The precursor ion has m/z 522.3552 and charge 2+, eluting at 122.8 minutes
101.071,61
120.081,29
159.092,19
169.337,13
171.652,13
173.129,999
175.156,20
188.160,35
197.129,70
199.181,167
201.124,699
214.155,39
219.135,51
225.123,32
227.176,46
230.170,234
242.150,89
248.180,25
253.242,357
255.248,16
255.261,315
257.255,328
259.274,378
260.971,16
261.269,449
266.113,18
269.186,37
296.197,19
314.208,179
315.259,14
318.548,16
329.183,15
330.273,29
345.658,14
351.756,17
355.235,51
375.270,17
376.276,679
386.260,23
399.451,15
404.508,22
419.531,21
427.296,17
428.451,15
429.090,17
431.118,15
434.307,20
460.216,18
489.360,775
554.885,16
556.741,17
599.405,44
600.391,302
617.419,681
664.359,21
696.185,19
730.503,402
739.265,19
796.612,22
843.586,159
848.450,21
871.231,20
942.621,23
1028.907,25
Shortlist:
- SILLQLK(+229.16): 0.50
- SLILQLK(+229.16): 0.50
Neutral mass: 1042.696 Da
Matched peaks, taking the likeliest candidate:
- 376.276: y1
- 489.360: y2
- 617.419: y3
- 730.503: y4
- 843.586: y5
- 201.124: b2
- 314.208: b3
- 427.296: b4
- 599.405: y3-H2O
- 600.391: y3-NH3
- 296.197: b3-H2O
- 173.129: a2
- 199.181: IL-CO internal
- 214.155: LQ-CO internal
- 227.176: IL internal
- 242.150: LQ internal
- 355.235: LLQ internal
- 101.071: imm Q
- 230.170: tag ion

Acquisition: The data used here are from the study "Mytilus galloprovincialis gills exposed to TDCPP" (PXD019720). Origin (species): Mytilus galloprovincialis. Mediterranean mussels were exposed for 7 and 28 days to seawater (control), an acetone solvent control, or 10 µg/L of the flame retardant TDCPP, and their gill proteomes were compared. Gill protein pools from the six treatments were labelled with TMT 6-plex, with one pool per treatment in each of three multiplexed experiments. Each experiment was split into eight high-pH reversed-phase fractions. Recorded for this sample: run type: fraction series; material: gills; mixed conditions: control, solvent control (acetone) and TDCPP 10 µg/L at 7 and 28 days; extract: high pH reversed-phase peptide fraction; fraction: fraction 6. Proteolysis: trypsin. The measurements were made on LTQ Orbitrap Elite.